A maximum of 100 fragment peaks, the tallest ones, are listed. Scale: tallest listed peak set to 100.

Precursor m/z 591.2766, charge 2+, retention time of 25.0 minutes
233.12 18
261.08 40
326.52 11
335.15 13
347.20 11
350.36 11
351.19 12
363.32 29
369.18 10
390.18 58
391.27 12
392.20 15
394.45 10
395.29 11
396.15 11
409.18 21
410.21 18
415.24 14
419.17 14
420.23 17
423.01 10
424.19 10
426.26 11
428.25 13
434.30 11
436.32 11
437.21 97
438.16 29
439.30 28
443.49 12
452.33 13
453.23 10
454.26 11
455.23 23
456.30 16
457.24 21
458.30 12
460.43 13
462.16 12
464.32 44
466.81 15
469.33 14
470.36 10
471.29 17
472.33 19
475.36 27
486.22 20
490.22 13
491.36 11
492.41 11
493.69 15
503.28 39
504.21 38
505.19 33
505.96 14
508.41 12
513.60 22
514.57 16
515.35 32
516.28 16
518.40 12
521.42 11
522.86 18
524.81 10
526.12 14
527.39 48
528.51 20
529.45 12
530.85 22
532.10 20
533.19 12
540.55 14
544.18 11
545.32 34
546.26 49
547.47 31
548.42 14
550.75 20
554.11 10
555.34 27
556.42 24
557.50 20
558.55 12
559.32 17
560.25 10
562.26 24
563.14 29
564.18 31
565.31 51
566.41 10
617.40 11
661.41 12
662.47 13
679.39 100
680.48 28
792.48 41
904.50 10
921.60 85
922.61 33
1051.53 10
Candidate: MEEINTTSTR
How sure: 99%
Elemental formula: C46H80N14O20S | Calculated monoisotopic mass: 1180.5394 Da | Error: -0.6 ppm | Share of listed intensity explained: 29% | Cleavages seen: 6 of 9 | Source protein: Uncharacterized protein (TCDM_09288, V5AQD0) | Neutral mass: 1180.539 Da | Residues the ladder does not order: M1-E2, S8-R10
What each peak is:
  233.12 a_2
  261.08 b_2
  363.32 y_3
  390.18 b_3
  391.27 b_3 iso1
  464.32 y_4
  503.28 b_4
  565.31 y_5
  566.41 y_5 iso1
  617.40 b_5
  661.41 y_6-18
  679.39 y_6
  680.48 y_6 iso1
  792.48 y_7
  904.50 y_8-17
  921.60 y_8
  922.61 y_8 iso1

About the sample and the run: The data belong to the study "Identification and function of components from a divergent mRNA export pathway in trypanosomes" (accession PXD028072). The analysed material came from Trypanosoma cruzi Dm28c. Affinity-purified proteins were run into 4–12% NuPAGE gel, silver-stained, excised and digested in-gel with trypsin; peptides were analysed by nano LC-MS/MS on C18 with an Orbitrap (data-dependent CID). The sample: strain: Dm28c; genotype: wild type. The protease here was trypsin. Recorded on LTQ Orbitrap XL ETD. Low-resolution MS/MS; allow 0.5 m/z on fragment masses.